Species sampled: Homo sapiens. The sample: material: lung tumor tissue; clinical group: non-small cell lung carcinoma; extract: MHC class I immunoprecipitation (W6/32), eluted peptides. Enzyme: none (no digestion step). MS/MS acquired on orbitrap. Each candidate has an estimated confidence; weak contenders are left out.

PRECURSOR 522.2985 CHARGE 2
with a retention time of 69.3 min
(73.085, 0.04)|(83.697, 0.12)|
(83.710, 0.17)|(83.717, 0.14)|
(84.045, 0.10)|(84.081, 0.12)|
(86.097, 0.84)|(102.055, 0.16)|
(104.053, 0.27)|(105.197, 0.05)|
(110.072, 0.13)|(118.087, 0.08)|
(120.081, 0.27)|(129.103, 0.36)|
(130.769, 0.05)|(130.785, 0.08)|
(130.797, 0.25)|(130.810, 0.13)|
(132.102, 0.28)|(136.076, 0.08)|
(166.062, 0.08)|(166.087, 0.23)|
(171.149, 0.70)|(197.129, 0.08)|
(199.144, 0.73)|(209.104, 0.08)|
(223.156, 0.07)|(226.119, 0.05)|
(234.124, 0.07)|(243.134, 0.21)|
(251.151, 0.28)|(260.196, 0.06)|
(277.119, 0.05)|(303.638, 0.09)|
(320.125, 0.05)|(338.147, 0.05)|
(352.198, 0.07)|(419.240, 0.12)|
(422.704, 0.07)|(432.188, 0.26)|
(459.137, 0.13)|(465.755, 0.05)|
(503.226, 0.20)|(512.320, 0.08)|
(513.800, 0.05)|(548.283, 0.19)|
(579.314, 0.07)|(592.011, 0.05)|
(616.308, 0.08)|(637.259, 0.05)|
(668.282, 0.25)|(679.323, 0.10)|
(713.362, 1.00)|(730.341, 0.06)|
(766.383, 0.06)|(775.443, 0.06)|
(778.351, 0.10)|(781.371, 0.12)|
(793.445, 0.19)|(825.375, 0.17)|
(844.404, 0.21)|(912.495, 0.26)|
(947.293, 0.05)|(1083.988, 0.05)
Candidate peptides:
1) LHTLFGDKL	99%
PTMs: none
Elemental formula: C49H78N12O13
Precursor error: +1.3 ppm
Matched intensity: 26%
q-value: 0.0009
From protein: Albumin (ALB, P02768)
Organism: Homo sapiens
Neutral mass: 1042.582 Da
Order not fixed by the main ion series: F5-D7
Assignments:
ion	m/z
y1	132.102
y2	260.196
y5	579.314
y7	793.445
y8++	465.755
b2	251.151
b3	352.198
b8	912.495
b7-H2O	766.383
a2	223.156
internal FGD	320.125
imm K-NH3	84.081
imm L/I	86.097
imm H	110.072
imm F	120.081